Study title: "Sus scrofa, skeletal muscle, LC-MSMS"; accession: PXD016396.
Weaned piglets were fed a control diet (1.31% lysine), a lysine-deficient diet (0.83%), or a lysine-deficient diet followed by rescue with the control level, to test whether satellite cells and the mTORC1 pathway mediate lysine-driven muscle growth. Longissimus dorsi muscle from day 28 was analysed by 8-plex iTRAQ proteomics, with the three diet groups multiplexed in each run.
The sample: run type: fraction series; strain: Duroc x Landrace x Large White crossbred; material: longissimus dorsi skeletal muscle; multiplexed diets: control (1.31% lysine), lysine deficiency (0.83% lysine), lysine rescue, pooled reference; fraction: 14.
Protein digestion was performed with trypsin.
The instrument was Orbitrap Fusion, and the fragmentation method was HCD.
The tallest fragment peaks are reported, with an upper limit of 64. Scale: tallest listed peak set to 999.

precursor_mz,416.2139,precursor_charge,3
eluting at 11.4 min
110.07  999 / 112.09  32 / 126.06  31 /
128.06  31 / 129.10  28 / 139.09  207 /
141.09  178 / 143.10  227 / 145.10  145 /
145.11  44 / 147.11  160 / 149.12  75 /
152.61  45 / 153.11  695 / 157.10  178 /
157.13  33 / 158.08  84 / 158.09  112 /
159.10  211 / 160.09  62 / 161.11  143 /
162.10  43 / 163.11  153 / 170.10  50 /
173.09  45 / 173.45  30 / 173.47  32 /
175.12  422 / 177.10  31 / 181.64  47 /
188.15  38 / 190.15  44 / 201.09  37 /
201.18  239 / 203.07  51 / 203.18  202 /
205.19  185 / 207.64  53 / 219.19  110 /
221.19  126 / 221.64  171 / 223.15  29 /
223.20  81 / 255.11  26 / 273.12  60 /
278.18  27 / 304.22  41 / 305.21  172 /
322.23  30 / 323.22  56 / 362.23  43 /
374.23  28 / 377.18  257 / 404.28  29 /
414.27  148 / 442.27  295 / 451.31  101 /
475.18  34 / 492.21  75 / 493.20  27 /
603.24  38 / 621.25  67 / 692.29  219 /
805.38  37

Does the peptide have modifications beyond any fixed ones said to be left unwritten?
Yes. On the peptide: an iTRAQ 8-plex tag on the N-terminus.

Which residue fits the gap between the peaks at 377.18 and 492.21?
The gap amounts to 115.03; the matching residue is aspartate (D) at residue mass 115.03.

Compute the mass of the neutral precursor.
The expression (m/z − 1.00728) × 3 evaluates to 1245.620 Da.

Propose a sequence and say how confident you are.
[iTRAQ8plex]-HIAEDSDR, almost certain, 99%

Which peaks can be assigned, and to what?
175.12 y1+, 377.18 y3+, 492.21 y4+, 621.25 y5+, 692.29 y6+, 805.38 y7+, 442.27 b1+, 221.64 b1++, 278.18 b2++, 158.09 y1-NH3+, 273.12 y2-NH3+, 475.18 y4-NH3+, 603.24 y5-H2O+, 414.27 a1+, 110.07 imm. H, 112.09 imm. R-NH3